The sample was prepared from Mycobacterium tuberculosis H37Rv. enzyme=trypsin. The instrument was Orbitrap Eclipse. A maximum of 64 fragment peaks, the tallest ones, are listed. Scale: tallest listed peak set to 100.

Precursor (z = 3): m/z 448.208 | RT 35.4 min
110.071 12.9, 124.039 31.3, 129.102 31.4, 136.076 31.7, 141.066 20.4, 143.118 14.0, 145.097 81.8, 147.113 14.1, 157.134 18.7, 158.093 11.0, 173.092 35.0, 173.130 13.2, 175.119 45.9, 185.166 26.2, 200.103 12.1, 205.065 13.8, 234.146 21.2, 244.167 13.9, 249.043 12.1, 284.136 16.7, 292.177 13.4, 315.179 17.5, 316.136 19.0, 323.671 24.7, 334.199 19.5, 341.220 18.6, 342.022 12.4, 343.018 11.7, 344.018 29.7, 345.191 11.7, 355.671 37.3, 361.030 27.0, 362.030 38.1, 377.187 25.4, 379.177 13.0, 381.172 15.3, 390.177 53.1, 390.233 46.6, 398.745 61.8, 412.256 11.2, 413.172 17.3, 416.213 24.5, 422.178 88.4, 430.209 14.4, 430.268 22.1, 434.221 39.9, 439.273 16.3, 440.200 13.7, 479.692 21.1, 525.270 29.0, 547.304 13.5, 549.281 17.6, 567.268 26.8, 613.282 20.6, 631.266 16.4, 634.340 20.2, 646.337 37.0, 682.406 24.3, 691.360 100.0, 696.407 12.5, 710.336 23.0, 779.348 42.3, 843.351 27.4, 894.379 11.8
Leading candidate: TAVLDPDHDGM(ox)R
Assignment confidence: 99%
Formula: C54H87N17O21S
Calculated monoisotopic mass: 1341.5983 Da
Explained intensity: 37%
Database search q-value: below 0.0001
Species: Mycobacterium tuberculosis
Neutral mass: 1341.602 Da
Order taken from the database: T1-A2, V3-L4, P6-D7, H8-D9, G10-M11
Peak assignments: {"y1": 175.119, "y3": 379.177, "y5": 631.266, "y5++": 316.136, "y7": 843.351, "y7++": 422.178, "y8++": 479.692, "b2": 173.092, "y1-NH3": 158.093, "y3-CH4SO": 315.179, "y4-CH4SO": 430.209, "y5-CH4SO": 567.268, "y5-CH4SO++": 284.136, "y7-CH4SO": 779.348, "y7-CH4SO++": 390.177, "y7-H2O++": 413.172, "y8-CH4SO": 894.379, "b8-H2O++": 416.213, "a2": 145.097, "a3": 244.167, "imm H": 110.071}